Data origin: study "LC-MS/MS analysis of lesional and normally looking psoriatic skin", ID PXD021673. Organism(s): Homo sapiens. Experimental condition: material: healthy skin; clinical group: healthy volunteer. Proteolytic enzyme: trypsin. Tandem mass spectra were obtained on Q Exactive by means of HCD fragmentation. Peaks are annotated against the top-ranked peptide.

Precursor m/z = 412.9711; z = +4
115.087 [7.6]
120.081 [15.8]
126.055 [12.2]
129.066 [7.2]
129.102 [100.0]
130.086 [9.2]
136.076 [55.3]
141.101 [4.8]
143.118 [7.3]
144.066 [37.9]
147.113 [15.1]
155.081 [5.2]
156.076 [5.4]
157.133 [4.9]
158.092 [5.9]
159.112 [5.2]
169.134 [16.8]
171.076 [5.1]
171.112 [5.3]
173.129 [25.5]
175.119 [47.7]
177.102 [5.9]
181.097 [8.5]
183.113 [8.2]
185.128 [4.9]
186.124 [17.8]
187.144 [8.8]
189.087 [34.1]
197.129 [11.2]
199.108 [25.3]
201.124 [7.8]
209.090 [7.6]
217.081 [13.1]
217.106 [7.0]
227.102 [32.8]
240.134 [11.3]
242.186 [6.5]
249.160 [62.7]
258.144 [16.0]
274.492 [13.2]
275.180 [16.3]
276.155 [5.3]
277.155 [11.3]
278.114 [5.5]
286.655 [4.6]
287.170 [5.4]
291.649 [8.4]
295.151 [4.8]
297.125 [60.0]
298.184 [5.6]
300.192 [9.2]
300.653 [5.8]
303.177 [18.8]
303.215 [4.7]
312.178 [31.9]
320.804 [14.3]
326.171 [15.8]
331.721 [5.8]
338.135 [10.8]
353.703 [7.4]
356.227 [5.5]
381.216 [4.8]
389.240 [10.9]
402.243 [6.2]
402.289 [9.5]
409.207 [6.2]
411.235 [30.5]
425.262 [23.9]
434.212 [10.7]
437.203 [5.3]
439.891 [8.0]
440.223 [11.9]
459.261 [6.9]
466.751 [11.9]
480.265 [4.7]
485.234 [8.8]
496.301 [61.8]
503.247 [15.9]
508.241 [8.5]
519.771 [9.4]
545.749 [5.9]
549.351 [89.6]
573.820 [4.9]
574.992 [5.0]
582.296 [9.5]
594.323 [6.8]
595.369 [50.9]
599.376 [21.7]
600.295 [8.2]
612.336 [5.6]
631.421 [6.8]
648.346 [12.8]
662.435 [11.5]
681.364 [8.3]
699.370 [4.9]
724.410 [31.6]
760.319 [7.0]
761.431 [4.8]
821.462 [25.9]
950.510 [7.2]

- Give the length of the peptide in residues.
  The peptide has 15 residues.

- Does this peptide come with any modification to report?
  The answer is no.

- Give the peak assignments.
  175.119 y1+ | 312.178 y2+ | 425.262 y3+ | 496.301 y4+ | 595.369 y5+ | 298.184 y5++ | 724.410 y6+ | 821.462 y7+ | 411.235 y7++ | 274.492 y7+++ | 950.510 y8+ | 573.820 y10++ | 459.261 y12+++ | 217.081 b2+ | 503.247 b5+ | 600.295 b6+ | 300.653 b6++ | 699.370 b7+ | 158.092 y1-NH3+ | 295.151 y2-NH3+ | 353.703 y6-H2O++ | 466.751 y8-H2O++ | 485.234 b5-H2O+ | 291.649 b6-H2O++ | 681.364 b7-H2O+ | 189.087 a2+ | 287.170 TGK internal | 326.171 PVE internal

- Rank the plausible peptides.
  DTGKTPVEPEVAIHR
Est. probability: 99%